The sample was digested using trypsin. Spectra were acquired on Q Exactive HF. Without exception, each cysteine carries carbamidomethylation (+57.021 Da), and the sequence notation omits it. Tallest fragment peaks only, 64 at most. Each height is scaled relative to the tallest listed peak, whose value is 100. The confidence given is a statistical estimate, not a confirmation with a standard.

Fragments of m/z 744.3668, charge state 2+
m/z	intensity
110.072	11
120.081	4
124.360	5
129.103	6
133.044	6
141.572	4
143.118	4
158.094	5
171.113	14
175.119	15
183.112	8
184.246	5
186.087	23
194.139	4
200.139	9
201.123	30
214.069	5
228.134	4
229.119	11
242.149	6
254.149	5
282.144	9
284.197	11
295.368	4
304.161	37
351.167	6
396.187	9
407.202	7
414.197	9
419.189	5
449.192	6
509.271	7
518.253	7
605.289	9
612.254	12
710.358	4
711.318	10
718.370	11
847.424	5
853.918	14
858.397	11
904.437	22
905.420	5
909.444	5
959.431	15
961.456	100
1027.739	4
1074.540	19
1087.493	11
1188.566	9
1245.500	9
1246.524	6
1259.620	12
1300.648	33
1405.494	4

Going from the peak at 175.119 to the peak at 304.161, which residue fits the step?
The separation is 129.042, consistent with glutamate (E) at residue mass 129.043.

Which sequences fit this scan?
1) EVANIGGELSVDER (very likely)

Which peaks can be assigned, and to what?
* 143.118 = int VA-CO
* 158.094 = y1-NH3
* 171.113 = int VA
* 175.119 = y1
* 186.087 = int AN
* 200.139 = int NI-CO
* 201.123 = a2
* 228.134 = int NI
* 229.119 = b2
* 282.144 = b3-H2O
* 304.161 = y2
* 396.187 = b4-H2O
* 414.197 = b4
* 419.189 = y3
* 509.271 = b5-H2O
* 518.253 = y4
* 605.289 = y5
* 718.370 = y6
* 904.437 = y8
* 961.456 = y9
* 1074.540 = y10
* 1259.620 = y12